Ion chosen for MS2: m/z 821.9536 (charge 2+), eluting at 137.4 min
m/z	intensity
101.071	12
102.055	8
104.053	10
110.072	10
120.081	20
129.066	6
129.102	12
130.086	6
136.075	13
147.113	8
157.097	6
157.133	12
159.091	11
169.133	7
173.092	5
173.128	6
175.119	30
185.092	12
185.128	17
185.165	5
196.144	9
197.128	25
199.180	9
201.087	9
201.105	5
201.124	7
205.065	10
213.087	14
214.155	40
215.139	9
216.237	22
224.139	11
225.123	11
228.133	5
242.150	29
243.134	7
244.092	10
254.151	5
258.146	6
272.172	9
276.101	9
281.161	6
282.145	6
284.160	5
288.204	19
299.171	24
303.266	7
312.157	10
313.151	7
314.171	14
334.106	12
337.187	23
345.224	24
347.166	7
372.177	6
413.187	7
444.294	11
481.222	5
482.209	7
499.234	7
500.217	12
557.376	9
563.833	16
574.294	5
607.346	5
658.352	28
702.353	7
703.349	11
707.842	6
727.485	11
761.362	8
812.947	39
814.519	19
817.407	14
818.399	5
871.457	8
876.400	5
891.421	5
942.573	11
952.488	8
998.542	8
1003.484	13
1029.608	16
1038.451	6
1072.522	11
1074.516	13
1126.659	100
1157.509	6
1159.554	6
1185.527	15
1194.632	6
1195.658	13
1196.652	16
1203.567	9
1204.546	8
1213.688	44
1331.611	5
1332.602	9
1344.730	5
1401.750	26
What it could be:
1. QLGMSPSQSGLLVGIR (confidence 99%)
Modified residues: none; Chemical formula: C70H123N21O22S; Calculated monoisotopic mass: 1641.8872 Da; Error: +3.3 ppm; Cleavages seen: 13 of 15; Taxon: Homo sapiens; Residues whose order the peaks leave open: Q1-L2, G10-L11
Fragment matches: 1126.659 -> y11, 1213.688 -> y12, 214.155 -> a2, 812.947 -> precursor-H2O(2+), 175.119 -> y1, 242.150 -> b2, 1401.750 -> y14, 345.224 -> y3, 299.171 -> b3, 814.519 -> y8, 288.204 -> y2, 563.833 -> y11(2+), 1029.608 -> y10, 129.102 -> int. VG-CO, 500.217 -> b5-NH3, 185.092 -> int. SP, 101.071 -> a1, 225.123 -> b2-NH3, 727.485 -> y7, 942.573 -> y9, 444.294 -> y4, 224.139 -> b2-H2O, 104.053 -> imm(M), 557.376 -> y5, 276.101 -> int. GMS, 413.187 -> b4-NH3, 499.234 -> b5-H2O, 313.151 -> int. PSQ, 281.161 -> b3-H2O, 258.146 -> int. SGL, 157.097 -> int. VG, 282.145 -> b3-NH3, 607.346 -> y12(2+), 1344.730 -> y13

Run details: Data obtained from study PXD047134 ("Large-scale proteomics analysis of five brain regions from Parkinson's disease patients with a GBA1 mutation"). The specimen is from Homo sapiens. Sample conditions: material: brain tissue; clinical group: idiopathic Parkinson's disease. Proteins were digested with trypsin. Recorded with HCD fragmentation (instrument: Q Exactive HF).